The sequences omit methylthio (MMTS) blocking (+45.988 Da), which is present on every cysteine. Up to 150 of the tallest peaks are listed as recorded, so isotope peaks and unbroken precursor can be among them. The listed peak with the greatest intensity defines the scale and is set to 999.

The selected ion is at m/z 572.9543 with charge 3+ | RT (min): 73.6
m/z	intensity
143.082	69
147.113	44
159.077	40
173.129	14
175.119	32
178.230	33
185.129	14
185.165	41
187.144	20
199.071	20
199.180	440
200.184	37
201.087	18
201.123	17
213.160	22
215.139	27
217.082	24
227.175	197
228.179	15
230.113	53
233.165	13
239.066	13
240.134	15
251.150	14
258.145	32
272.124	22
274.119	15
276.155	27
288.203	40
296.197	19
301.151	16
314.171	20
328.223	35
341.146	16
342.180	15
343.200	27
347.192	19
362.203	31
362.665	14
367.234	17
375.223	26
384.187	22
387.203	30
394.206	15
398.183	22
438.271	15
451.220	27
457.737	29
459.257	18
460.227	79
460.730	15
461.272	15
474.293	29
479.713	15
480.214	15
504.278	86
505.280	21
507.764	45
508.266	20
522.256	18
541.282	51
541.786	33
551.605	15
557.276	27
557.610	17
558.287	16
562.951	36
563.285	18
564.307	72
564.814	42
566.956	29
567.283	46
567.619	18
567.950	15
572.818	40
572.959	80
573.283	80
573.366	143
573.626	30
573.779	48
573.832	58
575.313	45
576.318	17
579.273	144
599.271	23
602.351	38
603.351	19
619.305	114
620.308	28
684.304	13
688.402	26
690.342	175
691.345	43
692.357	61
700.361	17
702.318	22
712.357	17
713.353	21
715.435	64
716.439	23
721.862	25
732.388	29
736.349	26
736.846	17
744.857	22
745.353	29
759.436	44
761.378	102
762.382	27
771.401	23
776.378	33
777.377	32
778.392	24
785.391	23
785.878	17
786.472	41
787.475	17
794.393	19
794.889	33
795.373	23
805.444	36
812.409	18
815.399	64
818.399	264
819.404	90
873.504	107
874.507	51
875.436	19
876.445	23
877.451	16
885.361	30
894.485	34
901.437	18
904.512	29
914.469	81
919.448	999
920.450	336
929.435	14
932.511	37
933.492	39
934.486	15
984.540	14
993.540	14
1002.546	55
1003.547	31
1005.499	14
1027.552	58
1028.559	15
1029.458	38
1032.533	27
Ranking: no reliable match
Observed mass: 1715.841 Da

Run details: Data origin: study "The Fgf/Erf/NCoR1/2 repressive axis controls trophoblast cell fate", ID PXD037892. This one is from Mus musculus. The sample: strain: TSGFP trophoblast stem cell line; material: trophoblast stem cells; genotype: Tbl1x-3xFlag overexpression; treatment: PD0325901; dose: 3 µM; extract: anti-FLAG co-immunoprecipitation of nuclear extract, on-bead digest; method: Orbitrap Fusion Lumos. Enzyme: trypsin. The fragments were produced by HCD.